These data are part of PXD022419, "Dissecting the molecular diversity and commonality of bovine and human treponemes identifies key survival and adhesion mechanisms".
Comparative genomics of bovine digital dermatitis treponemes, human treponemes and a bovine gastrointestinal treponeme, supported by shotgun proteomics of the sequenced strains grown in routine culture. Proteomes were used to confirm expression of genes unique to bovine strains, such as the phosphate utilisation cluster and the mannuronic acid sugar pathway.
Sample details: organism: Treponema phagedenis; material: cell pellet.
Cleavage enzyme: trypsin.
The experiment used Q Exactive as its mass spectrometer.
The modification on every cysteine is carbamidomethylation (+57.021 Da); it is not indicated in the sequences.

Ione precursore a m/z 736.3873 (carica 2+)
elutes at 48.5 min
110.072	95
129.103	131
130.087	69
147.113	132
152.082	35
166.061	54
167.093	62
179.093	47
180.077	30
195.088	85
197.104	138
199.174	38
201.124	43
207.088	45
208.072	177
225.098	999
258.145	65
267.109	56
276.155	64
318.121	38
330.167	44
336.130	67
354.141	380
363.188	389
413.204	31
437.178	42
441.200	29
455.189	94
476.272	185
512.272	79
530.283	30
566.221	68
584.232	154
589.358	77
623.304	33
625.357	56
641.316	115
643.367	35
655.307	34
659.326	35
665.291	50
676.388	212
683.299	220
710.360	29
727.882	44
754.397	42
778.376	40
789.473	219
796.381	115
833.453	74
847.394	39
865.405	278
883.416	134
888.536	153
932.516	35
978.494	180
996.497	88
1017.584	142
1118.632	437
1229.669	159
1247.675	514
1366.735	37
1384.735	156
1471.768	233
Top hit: SHETEVLSLISEK [99%]
Calculated mass: 1470.7566 Da; Error: +2.3 ppm; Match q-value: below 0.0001; Precursor neutral mass: 1470.760 Da
Annotation: b2 225.098, y11 1247.675, y10 1118.632, y3 363.188, b3 354.141, b8-H2O 865.405, parent 1471.768, b6 683.299, y7 789.473, y6 676.388, y4 476.272, b9-H2O 978.494, y11-H2O 1229.669, y12 1384.735, b5 584.232, y8 888.536, y9 1017.584, a2 197.104, b8 883.416, y1 147.113, y1-H2O 129.103, b7 796.381, Imm-H 110.072, b4 455.189, b9 996.497, y5 589.358, y1-NH3 130.087, b5-H2O 566.221, b3-H2O 336.130, y2-H2O 258.145, y2 276.155, internal HE 267.109, b6-H2O 665.291, b2-H2O 207.088, internal TEV 330.167, internal LS 201.124, b4-H2O 437.178, b7-H2O 778.376, y12-H2O 1366.735, a6 655.307